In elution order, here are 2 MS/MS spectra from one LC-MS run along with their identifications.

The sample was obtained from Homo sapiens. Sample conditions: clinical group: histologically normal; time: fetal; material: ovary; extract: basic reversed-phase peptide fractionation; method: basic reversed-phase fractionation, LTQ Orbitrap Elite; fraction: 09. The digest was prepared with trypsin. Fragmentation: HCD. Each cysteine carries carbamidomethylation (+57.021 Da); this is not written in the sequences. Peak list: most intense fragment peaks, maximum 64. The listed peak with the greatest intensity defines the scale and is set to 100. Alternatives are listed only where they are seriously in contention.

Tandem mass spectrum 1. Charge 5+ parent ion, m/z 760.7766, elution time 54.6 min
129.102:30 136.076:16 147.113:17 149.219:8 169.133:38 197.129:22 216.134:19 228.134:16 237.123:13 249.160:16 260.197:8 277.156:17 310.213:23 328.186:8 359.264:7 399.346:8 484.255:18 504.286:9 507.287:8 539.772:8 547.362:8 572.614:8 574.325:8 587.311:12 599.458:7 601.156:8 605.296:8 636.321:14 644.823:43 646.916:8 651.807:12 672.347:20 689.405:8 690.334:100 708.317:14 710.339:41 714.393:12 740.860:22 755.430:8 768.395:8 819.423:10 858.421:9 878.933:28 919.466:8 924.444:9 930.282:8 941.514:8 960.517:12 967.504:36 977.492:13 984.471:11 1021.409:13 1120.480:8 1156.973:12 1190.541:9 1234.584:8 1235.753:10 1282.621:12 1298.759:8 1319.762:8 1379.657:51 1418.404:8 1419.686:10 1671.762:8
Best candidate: SKEVSKSNVVDDMVQSNPVLYTPGEEPDHCVVIK - probable
Explained intensity: 69%
Peak assignments: 129.102 (y1-H2O) | 136.076 (imm Y) | 147.113 (y1) | 169.133 (int. PV-CO) | 197.129 (int. PV) | 216.134 (b2) | 228.134 (int. VQ) | 249.160 (int. LY-CO) | 260.197 (y2) | 277.156 (int. LY) | 310.213 (int. PVL) | 359.264 (y3) | 484.255 (y8++) | 539.772 (y9-H2O++) | 574.325 (int. PVLYT) | 587.311 (b11++) | 644.823 (b12++) | 690.334 (y12++) | 708.317 (int. PDHCVV) | 710.339 (b13++) | 740.860 (y13++) | 755.430 (y6) | 858.421 (b16-H2O++) | 878.933 (y15++) | 919.466 (y16-H2O++) | 924.444 (b17++) | 941.514 (b9-H2O) | 967.504 (y8) | 1282.621 (y11) | 1379.657 (y12) | 1419.686 (b13) | 1671.762 (b30++)

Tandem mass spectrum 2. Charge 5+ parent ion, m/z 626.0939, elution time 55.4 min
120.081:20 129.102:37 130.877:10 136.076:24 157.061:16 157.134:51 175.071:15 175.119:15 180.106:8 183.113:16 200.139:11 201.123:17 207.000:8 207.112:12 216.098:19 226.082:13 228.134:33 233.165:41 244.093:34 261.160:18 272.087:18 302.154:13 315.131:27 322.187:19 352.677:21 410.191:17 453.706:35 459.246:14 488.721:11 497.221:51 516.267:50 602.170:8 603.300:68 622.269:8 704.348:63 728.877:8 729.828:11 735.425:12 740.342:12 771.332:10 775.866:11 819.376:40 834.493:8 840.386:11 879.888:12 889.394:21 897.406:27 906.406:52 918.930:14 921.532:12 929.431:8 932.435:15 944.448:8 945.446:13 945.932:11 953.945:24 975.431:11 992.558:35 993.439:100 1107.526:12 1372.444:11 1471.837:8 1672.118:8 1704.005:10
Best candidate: (carb)-AINEAYKEDYHKSLEDALSSDTSGHFR - probable
Explained intensity: 59%
Peak assignments: 120.081 (imm F) | 136.076 (imm Y) | 157.061 (int. SS-H2O) | 175.071 (int. SS) | 175.119 (y1) | 183.113 (int. SL-H2O) | 200.139 (a2) | 201.123 (int. SL) | 216.098 (int. NE-CO) | 226.082 (int. NE-H2O) | 228.134 (b2) | 244.093 (int. NE) | 302.154 (y5++) | 315.131 (int. NEA) | 322.187 (y2) | 352.677 (y6++) | 410.191 (y7++) | 453.706 (y8++) | 459.246 (y3) | 497.221 (y9++) | 516.267 (y4) | 603.300 (y5) | 704.348 (y6) | 819.376 (y7) | 906.406 (y8) | 944.448 (b8-H2O) | 993.439 (y9)